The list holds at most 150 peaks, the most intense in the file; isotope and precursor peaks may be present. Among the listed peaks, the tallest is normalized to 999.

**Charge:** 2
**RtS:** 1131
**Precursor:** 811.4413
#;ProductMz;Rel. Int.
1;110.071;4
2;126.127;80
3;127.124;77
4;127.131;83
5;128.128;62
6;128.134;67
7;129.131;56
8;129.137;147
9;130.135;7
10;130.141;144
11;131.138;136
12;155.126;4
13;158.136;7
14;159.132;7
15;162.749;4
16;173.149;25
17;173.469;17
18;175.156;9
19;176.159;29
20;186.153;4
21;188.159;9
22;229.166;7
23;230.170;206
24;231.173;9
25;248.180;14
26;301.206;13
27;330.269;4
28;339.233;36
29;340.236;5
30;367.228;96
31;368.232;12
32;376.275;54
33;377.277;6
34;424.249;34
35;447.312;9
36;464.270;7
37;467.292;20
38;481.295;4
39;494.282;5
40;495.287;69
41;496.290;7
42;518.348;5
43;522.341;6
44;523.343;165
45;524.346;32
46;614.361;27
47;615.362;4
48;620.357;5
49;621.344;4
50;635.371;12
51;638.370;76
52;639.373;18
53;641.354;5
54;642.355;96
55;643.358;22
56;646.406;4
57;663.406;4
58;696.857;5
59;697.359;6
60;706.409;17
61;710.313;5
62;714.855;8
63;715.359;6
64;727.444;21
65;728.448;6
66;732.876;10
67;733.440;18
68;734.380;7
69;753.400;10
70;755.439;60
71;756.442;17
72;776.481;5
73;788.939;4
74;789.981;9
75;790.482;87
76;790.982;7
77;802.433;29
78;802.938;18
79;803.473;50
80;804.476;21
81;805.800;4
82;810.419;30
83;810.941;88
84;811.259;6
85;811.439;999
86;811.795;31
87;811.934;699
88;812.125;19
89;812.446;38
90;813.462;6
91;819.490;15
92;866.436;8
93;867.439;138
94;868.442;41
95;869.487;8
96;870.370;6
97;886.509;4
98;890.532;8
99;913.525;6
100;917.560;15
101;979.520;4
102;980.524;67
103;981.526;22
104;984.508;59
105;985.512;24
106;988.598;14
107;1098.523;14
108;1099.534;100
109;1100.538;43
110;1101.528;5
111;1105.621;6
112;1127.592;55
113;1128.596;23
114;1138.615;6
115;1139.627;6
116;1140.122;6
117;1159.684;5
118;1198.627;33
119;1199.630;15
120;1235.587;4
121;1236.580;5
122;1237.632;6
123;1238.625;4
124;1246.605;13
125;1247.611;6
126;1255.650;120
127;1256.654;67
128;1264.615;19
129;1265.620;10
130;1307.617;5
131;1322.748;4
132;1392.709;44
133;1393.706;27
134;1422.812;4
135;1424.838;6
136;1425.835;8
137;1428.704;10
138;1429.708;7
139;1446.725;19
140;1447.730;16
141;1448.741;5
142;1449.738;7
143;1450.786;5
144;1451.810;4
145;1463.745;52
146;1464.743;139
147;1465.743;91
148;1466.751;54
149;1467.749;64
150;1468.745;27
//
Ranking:
* [+229.1629]-HGAFIGGDDFK[+229.1629]: confident, 99%
Modified residues: a TMT 6/10/11-plex tag on the N-terminus and a TMT 6/10/11-plex tag on K11; Theoretical neutral mass: 1620.8666 Da; Precursor mass error: +0.9 ppm; Cleavages seen: 9 of 10; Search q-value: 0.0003; Source protein: inositol-3-phosphate synthase (CTHT_0052500, G0SDP4); Residues: 334-344; Species: Chaetomium thermophilum
What each peak is: [(110.071, "immonium H"), (126.127, "reporter ion"), (127.124, "reporter ion"), (127.131, "reporter ion"), (128.128, "reporter ion"), (128.134, "reporter ion"), (129.131, "reporter ion"), (129.137, "reporter ion"), (130.135, "reporter ion"), (130.141, "reporter ion"), (131.138, "reporter ion"), (230.170, "whole tag"), (231.173, "whole tag isotope"), (339.233, "a1"), (340.236, "a1 isotope"), (367.228, "b1"), (368.232, "b1 isotope"), (376.275, "y1"), (377.277, "y1 isotope"), (424.249, "b2"), (467.292, "a3"), (495.287, "b3"), (496.290, "b3 isotope"), (523.343, "y2"), (524.346, "y2 isotope"), (614.361, "a4"), (615.362, "a4 isotope"), (620.357, "y3-H2O"), (621.344, "y3-NH3"), (638.370, "y3"), (639.373, "y3 isotope"), (642.355, "b4"), (643.358, "b4 isotope"), (727.444, "a5"), (728.448, "a5 isotope"), (753.400, "y4"), (755.439, "b5"), (756.442, "b5 isotope"), (802.433, "precursor-H2O++"), (802.938, "precursor-H2O++ isotope"), (811.439, "precursor++"), (811.934, "precursor++ isotope"), (867.439, "y6"), (868.442, "y6 isotope"), (869.487, "b7"), (980.524, "y7"), (981.526, "y7 isotope"), (984.508, "b8"), (985.512, "b8 isotope"), (1099.534, "b9"), (1100.538, "b9 isotope"), (1127.592, "y8"), (1128.596, "y8 isotope"), (1198.627, "y9"), (1199.630, "y9 isotope"), (1237.632, "y10-H2O"), (1238.625, "y10-H2O isotope"), (1246.605, "b10"), (1247.611, "b10 isotope"), (1255.650, "y10"), (1256.654, "y10 isotope")]

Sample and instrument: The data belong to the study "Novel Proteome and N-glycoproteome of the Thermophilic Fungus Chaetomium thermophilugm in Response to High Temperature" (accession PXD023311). Organism of origin: Thermochaetoides thermophila. Enzymatic digestion was performed using trypsin. Instrument and fragmentation method: Q Exactive Plus, HCD.